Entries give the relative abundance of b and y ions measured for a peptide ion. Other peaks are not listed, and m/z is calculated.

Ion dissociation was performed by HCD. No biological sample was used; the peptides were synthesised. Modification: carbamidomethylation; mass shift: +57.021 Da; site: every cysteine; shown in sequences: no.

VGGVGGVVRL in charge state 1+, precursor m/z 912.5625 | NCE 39
157.097 17 b2
214.119 100 b3
288.203 14 y2
313.187 51 b4
387.271 9 y3
427.230 79 b6
486.340 4 y4
526.298 35 b7
543.361 5 y5
600.383 6 y6
625.367 10 b8
699.451 3 y7
756.473 4 y8
781.468 20 b9
813.494 3 y9

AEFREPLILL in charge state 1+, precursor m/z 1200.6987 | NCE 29
504.257 11 b4
568.407 8 y5
633.299 25 b5
843.436 4 b7
956.520 6 b8
1000.619 100 y8
1069.604 16 b9

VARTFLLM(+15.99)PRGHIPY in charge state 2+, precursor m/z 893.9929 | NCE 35
171.113 8 b2
182.081 8 y1
279.134 100 y2
327.214 23 b3
392.218 6 y3
428.262 4 b4
575.330 6 b5
586.298 3 y5
601.347 4 b10++
688.414 10 b6
698.388 7 b12++
754.930 7 b13++
801.498 17 b7
839.452 19 y7
844.459 8 y14++
948.534 7 b8
986.488 3 y8

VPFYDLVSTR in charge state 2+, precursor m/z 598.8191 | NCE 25
175.119 1 y1
197.128 10 b2
276.167 1 y2
344.197 4 b3
363.199 5 y3
427.224 1 y7++
462.267 4 y4
500.759 3 y8++
507.260 2 b4
549.285 100 y9++
575.351 5 y5
622.287 2 b5
690.378 12 y6
735.371 2 b6
834.440 1 b7
853.441 15 y7
921.472 1 b8
1000.510 18 y8
1097.563 5 y9

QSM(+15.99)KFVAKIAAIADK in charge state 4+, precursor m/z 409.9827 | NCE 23
147.113 30 y1
167.092 6 y3++
216.098 1 b2
223.634 14 y4++
246.118 1 b4++
262.140 21 y2
294.671 2 y6++
319.652 1 b5++
333.177 100 y3
333.878 1 y10+++
351.213 5 y7++
363.133 1 b3
369.186 1 b6++
374.211 2 b10+++
382.901 8 y11+++
397.890 2 b11+++
415.261 10 y8++
425.599 4 y12+++
446.261 32 y4
450.779 41 y9++
474.611 5 y13+++
497.606 2 b14+++
500.314 28 y10++
503.622 23 y14+++
517.298 21 y5
560.813 2 b10++
588.335 34 y6
596.331 12 b11++
637.895 2 y12++
652.873 2 b12++
701.419 18 y7
808.402 4 b7
829.514 2 y8

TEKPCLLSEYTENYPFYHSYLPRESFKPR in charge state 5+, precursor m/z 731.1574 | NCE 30
175.119 5 y1
183.117 3 y4+++
231.098 27 b2
255.141 1 y6+++
272.172 2 y2
308.642 3 b5++
359.193 3 b3
365.184 15 b6++
421.726 6 b7++
465.242 6 b8++
506.272 4 y12+++
508.785 8 y8++
529.763 5 b9++
560.627 3 y13+++
565.327 4 y9++
609.649 4 y14+++
611.295 2 b10++
616.276 11 b5
642.000 59 y15+++
646.859 6 y10++
661.818 3 b11++
690.375 27 y11++
696.355 20 y16+++
729.360 36 b6
734.369 14 y17+++
758.905 25 y12++
777.383 20 y18+++
811.066 24 y19+++
840.436 15 y13++
842.444 13 b7
865.420 11 y20+++
908.434 5 y21+++
913.970 10 y14++
929.476 7 b8
937.445 8 y22+++
962.497 100 y15++
1044.029 11 y16++
1058.519 13 b9
1101.050 11 y17++
1165.571 5 y18++
1216.095 3 y19++
1221.582 4 b10

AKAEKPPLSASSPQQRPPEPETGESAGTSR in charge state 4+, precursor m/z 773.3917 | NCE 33
175.119 4 y1
200.139 27 b2
209.127 1 b6+++
262.151 2 y2
271.176 5 b3
289.648 1 y6++
313.187 3 b6++
354.170 3 y7++
361.713 4 b7++
363.199 1 y3
400.219 11 b4
418.255 5 b8++
420.220 12 y4
433.204 1 y9++
461.771 5 b9++
491.257 9 y5
497.290 8 b10++
528.314 10 b5
540.806 6 b11++
546.252 18 y11++
559.641 1 b16+++
578.289 22 y6
584.322 7 b12++
625.367 3 b6
641.977 31 y18+++
667.357 2 b19+++
670.987 3 y19+++
696.878 1 b14++
707.332 6 y7
707.826 7 y14++
764.353 19 y8
785.876 7 y15++
822.733 2 y24+++
835.504 5 b8
838.958 1 b16++
849.906 15 y16++
855.084 35 y25+++
865.401 19 y9
897.783 3 y26+++
913.935 14 y17++
922.536 4 b9
962.461 100 y18++
964.476 10 y28+++
993.573 5 b10
994.444 3 y10
1000.532 8 b19++
1005.977 19 y19++
1049.493 22 y20++
1080.605 4 b11
1085.012 7 y21++
1091.496 13 y11
1113.579 2 b21++
1128.528 13 y22++
1167.637 9 b12
1185.070 3 y23++
1233.596 6 y24++
1282.123 9 y25++
1317.592 1 y13
1414.645 6 y14

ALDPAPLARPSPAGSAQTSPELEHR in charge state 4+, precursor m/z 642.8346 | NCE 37
175.119 26 y1
185.128 45 b2
300.155 25 b3
312.178 22 y2
390.704 41 y6++
397.208 5 b4
434.220 9 y7++
441.220 12 y3
548.773 3 y9++
554.305 23 y4
683.347 16 y5
780.400 100 y6
851.450 3 b18++
867.432 35 y7
945.974 4 y18++
968.480 35 y8
1051.043 35 y20++
1086.561 6 y21++
1096.538 8 y9

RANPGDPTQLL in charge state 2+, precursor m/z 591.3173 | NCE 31
132.102 10 y1
245.186 20 y2
342.188 13 b3
469.228 32 b9++
496.263 12 b5
525.770 13 b10++
611.290 100 b6
809.390 19 b8
840.446 9 y8
937.449 71 b9

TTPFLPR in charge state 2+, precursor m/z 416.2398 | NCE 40
175.119 41 y1
203.103 12 b2
272.172 39 y2
315.192 18 y5++
385.256 44 y3
532.324 100 y4
629.377 66 y5

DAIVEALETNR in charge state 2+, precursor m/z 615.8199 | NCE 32
175.119 5 y1
187.071 27 b2
289.162 4 y2
300.155 67 b3
316.672 1 y5++
352.190 1 y6++
390.210 16 y3
399.224 9 b4
466.246 1 y8++
519.252 27 y4
528.266 4 b5
599.304 5 b6
632.336 32 y5
703.373 61 y6
712.388 1 b7
832.416 100 y7
931.484 90 y8
1044.568 5 y9

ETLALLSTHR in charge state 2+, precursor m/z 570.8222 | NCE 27
175.119 10 y1
231.098 16 b2
307.174 2 y5++
312.178 8 y2
344.182 19 b3
363.716 9 y6++
399.235 12 y7++
413.226 15 y3
415.219 26 b4
455.777 34 y8++
500.258 73 y4
506.301 12 y9++
528.303 14 b5
613.342 100 y5
641.387 4 b6
726.426 72 y6
728.419 1 b7
797.463 58 y7
910.547 22 y8
966.525 2 b9
1011.595 1 y9